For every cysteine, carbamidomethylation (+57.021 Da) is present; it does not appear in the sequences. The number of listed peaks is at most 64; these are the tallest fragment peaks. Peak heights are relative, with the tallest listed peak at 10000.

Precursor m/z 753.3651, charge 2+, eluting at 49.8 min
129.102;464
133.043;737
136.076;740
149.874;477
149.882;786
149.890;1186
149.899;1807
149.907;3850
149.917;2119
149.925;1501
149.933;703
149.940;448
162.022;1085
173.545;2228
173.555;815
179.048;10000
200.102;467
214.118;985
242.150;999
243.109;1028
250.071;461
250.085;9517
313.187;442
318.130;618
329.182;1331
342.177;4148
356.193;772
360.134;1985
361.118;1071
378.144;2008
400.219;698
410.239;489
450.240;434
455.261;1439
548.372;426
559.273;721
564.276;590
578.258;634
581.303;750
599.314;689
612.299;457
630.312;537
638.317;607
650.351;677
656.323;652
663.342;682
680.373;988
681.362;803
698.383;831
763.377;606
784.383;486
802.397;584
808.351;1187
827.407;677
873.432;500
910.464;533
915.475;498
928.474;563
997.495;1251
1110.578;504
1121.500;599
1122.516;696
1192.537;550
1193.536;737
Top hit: VNQIGSVTESLQAC
Probability: 50%
Could also be: VNQIGSVTESIQAC 50%
I/L variants: identical fragment masses.
Observed mass: 1504.716 Da
Peak assignments, assuming the first:
y1	179.048
y2	250.085
y3	378.144
y5	578.258
y7	808.351
b2	214.118
b3	342.177
b4	455.261
b6	599.314
b7	698.383
b9	928.474
y3-H2O	360.134
y3-NH3	361.118
b6-H2O	581.303
b7-H2O	680.373
b7-NH3	681.362
b9-H2O	910.464
b10-H2O	997.495
b11-H2O	1110.578
internal QA	200.102
internal QI	242.150
internal NQ	243.109
internal LQA	313.187
internal TES	318.130
internal SLQ	329.182
internal NQI	356.193
internal SLQA	400.219
Imm-C(cam)	133.043

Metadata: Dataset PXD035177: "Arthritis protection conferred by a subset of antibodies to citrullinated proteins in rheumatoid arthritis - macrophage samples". In terms of species, the sample is from Mus musculus. Sample conditions: material: macrophage protein extract; treatment: LPS stimulation overnight; dose: 500 ng/ml LPS; extract: immunoprecipitation with biotinylated monoclonal antibody. Enzyme used for proteolysis: trypsin. Instrument: Orbitrap Fusion Lumos (fragmentation by HCD).